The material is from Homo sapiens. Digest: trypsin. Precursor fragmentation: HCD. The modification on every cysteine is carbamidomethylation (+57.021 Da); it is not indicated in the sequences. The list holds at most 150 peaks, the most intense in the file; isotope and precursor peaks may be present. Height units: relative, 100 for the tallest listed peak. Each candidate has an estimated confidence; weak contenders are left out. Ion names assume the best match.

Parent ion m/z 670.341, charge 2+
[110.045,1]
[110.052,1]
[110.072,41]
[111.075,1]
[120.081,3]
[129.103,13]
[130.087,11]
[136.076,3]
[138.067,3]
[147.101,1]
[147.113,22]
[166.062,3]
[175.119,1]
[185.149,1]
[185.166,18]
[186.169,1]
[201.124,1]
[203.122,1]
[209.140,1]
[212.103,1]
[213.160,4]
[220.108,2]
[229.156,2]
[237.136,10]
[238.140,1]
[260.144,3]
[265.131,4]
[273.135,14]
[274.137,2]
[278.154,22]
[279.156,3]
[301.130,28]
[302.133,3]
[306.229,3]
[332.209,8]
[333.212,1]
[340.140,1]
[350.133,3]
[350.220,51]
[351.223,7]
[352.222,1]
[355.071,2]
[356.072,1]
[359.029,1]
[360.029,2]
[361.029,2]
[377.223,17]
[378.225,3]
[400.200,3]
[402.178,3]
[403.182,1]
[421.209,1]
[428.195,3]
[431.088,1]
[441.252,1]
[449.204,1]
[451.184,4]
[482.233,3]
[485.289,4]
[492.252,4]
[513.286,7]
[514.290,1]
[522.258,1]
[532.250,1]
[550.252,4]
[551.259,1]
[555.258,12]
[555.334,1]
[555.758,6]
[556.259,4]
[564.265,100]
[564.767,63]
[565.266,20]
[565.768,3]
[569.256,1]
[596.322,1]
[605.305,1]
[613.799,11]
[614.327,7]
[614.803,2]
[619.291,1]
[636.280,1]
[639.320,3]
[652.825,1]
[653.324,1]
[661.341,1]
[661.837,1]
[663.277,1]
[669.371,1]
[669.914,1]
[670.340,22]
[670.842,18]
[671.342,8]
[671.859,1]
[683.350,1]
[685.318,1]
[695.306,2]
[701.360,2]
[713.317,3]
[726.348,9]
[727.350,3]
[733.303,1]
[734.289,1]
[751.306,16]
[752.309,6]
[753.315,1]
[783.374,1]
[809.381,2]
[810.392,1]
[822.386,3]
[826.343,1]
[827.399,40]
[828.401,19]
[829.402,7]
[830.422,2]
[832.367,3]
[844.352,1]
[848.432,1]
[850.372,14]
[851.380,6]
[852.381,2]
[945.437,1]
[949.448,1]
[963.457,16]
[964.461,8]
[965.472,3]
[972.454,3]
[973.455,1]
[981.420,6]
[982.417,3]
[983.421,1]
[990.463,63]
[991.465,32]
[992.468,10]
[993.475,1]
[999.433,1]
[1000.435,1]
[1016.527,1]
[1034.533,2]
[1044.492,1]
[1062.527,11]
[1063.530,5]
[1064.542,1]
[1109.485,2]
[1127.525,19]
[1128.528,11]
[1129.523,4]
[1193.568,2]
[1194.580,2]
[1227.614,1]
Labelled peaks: 147.113 -> y1, 278.154 -> y2, 377.223 -> y3, 492.252 -> y4, 639.320 -> y5, 726.348 -> y6, 827.399 -> y7, 990.463 -> y8, 1127.525 -> y9, 564.265 -> y9++, 613.799 -> y10++, 213.160 -> b2, 350.220 -> b3, 513.286 -> b4, 614.327 -> b5, 701.360 -> b6, 848.432 -> b7, 963.457 -> b8, 482.233 -> b8++, 1062.527 -> b9, 1193.568 -> b10, 129.103 -> y1-H2O, 130.087 -> y1-NH3, 260.144 -> y2-H2O, 809.381 -> y7-H2O, 972.454 -> y8-H2O, 555.258 -> y9-H2O++, 332.209 -> b3-H2O, 596.322 -> b5-H2O, 683.350 -> b6-H2O, 830.422 -> b7-H2O, 185.166 -> a2, 485.289 -> a4, 1034.533 -> a9, 661.341 -> p-H2O++, 670.340 -> p++, 209.140 -> int. VH-CO, 237.136 -> int. VH, 273.135 -> int. HY-CO, 301.130 -> int. HY, 350.133 -> int. SFD, 400.200 -> int. VHY, 402.178 -> int. HYT, 449.204 -> int. SFDV, 451.184 -> int. TSFD, 110.072 -> imm(H), 120.081 -> imm(F), 136.076 -> imm(Y), 111.075 -> imm(H) 13C, 186.169 -> a2 13C, 238.140 -> int. VH 13C, 274.137 -> int. HY-CO 13C, 279.156 -> y2 13C, 302.133 -> int. HY 13C, 333.212 -> b3-H2O 13C, 351.223 -> b3 13C, 378.225 -> y3 13C, 403.182 -> int. HYT 13C, 514.290 -> b4 13C, 555.758 -> y9-H2O++ 13C, 556.259 -> y9-H2O++ 13C2, 564.767 -> y9++ 13C, 565.266 -> y9++ 13C2, 565.768 -> y9++ 13C3, 670.842 -> p++ 13C, 671.342 -> p++ 13C2, 727.350 -> y6 13C, 828.401 -> y7 13C, 829.402 -> y7 13C2, 964.461 -> b8 13C, 965.472 -> b8 13C2, 973.455 -> y8-H2O 13C, 991.465 -> y8 13C, 992.468 -> y8 13C2, 993.475 -> y8 13C3, 1063.530 -> b9 13C, 1064.542 -> b9 13C2, 1128.528 -> y9 13C, 1129.523 -> y9 13C2, 1194.580 -> b10 13C
Match: IVHYTSFDVMK - high, 99%
Mods: none
Elemental formula: C62H94N14O17S
Monoisotopic mass: 1338.6642 Da
Backbone bonds with an ion: 10 of 10
Protein match: Sulfotransferase 1C4 (SULT1C4, O75897)
Order not shown by the fragments: none